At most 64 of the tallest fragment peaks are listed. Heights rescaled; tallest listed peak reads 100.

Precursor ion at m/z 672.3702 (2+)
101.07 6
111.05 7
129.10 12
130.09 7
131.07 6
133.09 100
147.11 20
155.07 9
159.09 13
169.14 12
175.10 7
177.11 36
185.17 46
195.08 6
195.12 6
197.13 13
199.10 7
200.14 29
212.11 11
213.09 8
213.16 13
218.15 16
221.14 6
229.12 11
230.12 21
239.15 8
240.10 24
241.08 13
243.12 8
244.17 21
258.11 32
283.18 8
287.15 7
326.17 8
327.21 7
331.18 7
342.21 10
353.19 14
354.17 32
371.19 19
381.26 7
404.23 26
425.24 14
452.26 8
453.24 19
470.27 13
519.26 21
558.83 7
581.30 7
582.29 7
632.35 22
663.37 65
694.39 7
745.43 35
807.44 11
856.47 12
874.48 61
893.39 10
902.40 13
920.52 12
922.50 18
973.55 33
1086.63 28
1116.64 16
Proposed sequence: QELVELLDWAK (confidence 0.99)
Molecular formula: C62H98N14O19 | Theoretical neutral mass: 1342.7133 Da | Mass error: +9.4 ppm | Share of listed intensity explained: 63% | Bond coverage: 9 of 10 | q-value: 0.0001 | Neutral mass: 1342.726 Da | Order not shown by the fragments: Q1-E2
Peak labels:
147.11  y1
218.15  y2
404.23  y3
519.26  y4
632.35  y5
745.43  y6
874.48  y7
973.55  y8
1086.63  y9
258.11  b2
470.27  b4
129.10  y1-H2O
130.09  y1-NH3
200.14  y2-H2O
856.47  y7-H2O
240.10  b2-H2O
241.08  b2-NH3
353.19  b3-H2O
354.17  b3-NH3
452.26  b4-H2O
453.24  b4-NH3
581.30  b5-H2O
582.29  b5-NH3
694.39  b6-H2O
922.50  b8-H2O
101.07  a1
230.12  a2
663.37  prec-H2O++
185.17  internal-LV-CO
213.16  internal-LV
229.12  internal-VE
342.21  internal-ELV
159.09  imm. W

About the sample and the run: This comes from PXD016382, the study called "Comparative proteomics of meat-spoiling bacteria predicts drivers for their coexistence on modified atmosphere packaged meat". Sample conditions: material: bacterial cells; medium: meat simulation medium; time: exponential growth phase. Peptides were generated by digestion with trypsin. Mass spectrometer: Q Exactive HF-X. Fragmentation method: HCD.